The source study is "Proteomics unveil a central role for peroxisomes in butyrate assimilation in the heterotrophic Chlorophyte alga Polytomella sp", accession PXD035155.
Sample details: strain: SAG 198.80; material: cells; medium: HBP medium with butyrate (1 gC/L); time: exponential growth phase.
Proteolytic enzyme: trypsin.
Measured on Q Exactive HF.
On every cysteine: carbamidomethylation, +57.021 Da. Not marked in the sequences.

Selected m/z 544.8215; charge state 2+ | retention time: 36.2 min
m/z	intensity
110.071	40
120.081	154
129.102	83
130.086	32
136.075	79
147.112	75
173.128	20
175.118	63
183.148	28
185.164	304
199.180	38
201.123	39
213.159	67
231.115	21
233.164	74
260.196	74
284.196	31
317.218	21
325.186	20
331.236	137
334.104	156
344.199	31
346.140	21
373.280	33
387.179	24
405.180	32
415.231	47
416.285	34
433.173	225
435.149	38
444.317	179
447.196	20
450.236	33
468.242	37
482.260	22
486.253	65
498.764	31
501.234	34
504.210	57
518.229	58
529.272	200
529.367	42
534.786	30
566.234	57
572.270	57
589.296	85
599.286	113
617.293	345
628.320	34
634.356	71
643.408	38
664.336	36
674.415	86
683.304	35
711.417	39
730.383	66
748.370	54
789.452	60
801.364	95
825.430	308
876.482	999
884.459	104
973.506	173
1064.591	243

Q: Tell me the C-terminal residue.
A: Lysine [K].

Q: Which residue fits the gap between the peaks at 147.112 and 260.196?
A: Difference 113.084, in line with leucine or isoleucine (L/I) (residue mass 113.084).

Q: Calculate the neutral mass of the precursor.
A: Applying (m/z − 1.00728) × 2 yields 1087.628 Da.

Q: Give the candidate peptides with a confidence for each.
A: LVSDMVLAIK 0.99

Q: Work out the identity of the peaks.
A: 129.10 = y(1)-H2O | 130.09 = y(1)-NH3 | 147.11 = y(1) | 185.16 = a(2) | 213.16 = b(2) | 260.20 = y(2) | 284.20 = internal VLA | 331.24 = y(3) | 334.10 = internal SDM | 344.20 = internal MVL | 346.14 = internal DMV | 433.17 = internal VSDM | 444.32 = y(4) | 789.45 = y(7) | 876.48 = y(8)

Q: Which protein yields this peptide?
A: Lysine--tRNA ligase (PPAR00522_LOCUS17326, A0A7S0YMZ5, Polytomella parva), residues 416 to 425.

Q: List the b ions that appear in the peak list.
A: b2.

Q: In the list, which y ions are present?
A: y1, y2, y3, y4, y7 and y8.

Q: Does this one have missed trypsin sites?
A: No, none.